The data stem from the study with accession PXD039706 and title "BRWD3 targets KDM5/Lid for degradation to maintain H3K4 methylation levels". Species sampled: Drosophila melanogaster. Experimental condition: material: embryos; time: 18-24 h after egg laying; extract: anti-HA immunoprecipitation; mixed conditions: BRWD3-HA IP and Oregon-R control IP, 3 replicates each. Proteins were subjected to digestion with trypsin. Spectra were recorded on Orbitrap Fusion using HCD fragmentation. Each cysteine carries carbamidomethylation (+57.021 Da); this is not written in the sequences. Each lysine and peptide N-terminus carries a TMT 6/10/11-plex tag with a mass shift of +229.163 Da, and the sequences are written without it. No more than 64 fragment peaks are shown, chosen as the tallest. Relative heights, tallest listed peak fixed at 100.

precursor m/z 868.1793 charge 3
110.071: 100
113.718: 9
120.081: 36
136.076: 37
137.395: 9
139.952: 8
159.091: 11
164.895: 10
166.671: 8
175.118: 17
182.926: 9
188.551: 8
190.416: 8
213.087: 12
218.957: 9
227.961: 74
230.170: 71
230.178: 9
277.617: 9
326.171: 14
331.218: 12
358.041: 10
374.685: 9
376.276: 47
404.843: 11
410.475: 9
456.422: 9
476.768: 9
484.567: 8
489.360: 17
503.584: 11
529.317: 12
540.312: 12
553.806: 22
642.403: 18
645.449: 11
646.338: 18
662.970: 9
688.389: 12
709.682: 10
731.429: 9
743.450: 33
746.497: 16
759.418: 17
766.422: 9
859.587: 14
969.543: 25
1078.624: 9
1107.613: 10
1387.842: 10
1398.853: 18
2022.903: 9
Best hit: AVELTPEHVPDINVITGVLK [0.99]
Modified residues: only the fixed ones | Molecular formula: C113[13C]8H202N26[15N]2O34 | Theoretical neutral mass: 2601.5147 Da | Error: +0.5 ppm | Intensity explained: 43% | Cleavages seen: 10 of 19 | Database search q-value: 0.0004 | Observed mass: 2601.516 Da | Order not shown by the fragments: A1-E3, P6-E7, V9-V14, G17-V18
Assignments: 110.071 -> imm(H) | 230.170 -> whole tag | 376.276 -> y1 | 743.450 -> b5 | 969.543 -> b7 | 553.806 -> b8^2+ | 642.403 -> b4 | 489.360 -> y2 | 746.497 -> y5 | 326.171 -> internal PDI | 859.587 -> y6 | 529.317 -> b3 | 645.449 -> y4